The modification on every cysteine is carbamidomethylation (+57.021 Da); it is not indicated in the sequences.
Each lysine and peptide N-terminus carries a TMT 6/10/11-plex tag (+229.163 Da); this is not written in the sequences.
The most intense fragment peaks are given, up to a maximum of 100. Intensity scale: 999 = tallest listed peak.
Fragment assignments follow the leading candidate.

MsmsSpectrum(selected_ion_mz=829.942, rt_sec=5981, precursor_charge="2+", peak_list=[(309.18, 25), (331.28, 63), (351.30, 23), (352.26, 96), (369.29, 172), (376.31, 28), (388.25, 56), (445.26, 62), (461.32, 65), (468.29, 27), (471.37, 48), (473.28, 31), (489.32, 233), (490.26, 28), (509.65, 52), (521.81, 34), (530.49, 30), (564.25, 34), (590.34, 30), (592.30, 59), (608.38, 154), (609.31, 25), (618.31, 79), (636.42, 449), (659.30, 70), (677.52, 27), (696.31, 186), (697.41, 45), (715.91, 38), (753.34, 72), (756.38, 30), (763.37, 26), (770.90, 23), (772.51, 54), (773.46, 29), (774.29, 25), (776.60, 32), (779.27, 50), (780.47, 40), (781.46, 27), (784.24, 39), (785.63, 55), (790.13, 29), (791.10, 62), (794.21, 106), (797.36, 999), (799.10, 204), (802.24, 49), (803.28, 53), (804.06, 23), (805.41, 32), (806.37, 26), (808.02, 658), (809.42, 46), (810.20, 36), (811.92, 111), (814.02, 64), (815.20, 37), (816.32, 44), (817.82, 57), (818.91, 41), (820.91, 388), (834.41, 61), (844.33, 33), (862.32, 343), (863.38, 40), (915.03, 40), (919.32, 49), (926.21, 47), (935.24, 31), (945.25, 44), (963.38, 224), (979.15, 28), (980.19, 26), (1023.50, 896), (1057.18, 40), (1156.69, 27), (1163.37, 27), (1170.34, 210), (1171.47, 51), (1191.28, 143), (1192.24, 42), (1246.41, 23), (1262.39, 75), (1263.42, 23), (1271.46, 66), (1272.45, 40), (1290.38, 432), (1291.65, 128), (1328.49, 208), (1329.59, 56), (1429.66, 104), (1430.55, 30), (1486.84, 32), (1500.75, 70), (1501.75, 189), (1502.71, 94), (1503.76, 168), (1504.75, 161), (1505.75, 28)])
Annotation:
369.29	y3
468.29	y4
696.31	y6
797.36	y7
1023.50	y9
1170.34	y10
1271.46	y11
1328.49	y12
331.28	b1
388.25	b2
489.32	b3
862.32	b6
963.38	b7
1191.28	b9
1290.38	b10
779.27	y7-H2O
618.31	b4-H2O
844.33	b6-H2O
461.32	a3
608.38	a4
636.42	b4 or y11^2
820.91	parent-H2O^2
490.26	b3 13C
697.41	y6 13C
863.38	b6 13C
1171.47	y10 13C
1192.24	b9 13C
1329.59	y12 13C
Proposed peptides:
  TGTFPETPMVPPR | high
PTMs: only the fixed ones; Molecular formula: C72[13C]4H120N17[15N]O21S; Share of listed intensity explained: 56%; Bonds covered: 8 of 12; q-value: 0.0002; Protein's organism: Homo sapiens; Residues whose order the peaks leave open: P5-E6, P8-M9, P11-R13

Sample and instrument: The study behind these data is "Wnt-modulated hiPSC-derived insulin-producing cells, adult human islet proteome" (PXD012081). Taxon: Homo sapiens. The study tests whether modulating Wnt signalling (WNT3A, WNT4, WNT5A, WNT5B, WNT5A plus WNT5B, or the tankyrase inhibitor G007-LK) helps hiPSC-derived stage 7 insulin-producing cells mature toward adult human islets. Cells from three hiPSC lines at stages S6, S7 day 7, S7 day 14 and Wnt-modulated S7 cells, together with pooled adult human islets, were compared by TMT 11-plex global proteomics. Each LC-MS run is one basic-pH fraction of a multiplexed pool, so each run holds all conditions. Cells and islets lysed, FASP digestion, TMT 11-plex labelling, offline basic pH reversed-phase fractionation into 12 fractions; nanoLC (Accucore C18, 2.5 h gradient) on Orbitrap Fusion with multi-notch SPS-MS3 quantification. The sample: run type: fraction series; material: hiPSC-derived pancreatic endocrine cells and adult pancreatic islets (mixed in TMT pool); extract: basic pH reversed-phase peptide fraction. Enzyme: trypsin. Peptides were fragmented with CID and the spectra were recorded on Orbitrap Fusion. Fragment tolerance: 0.5 m/z.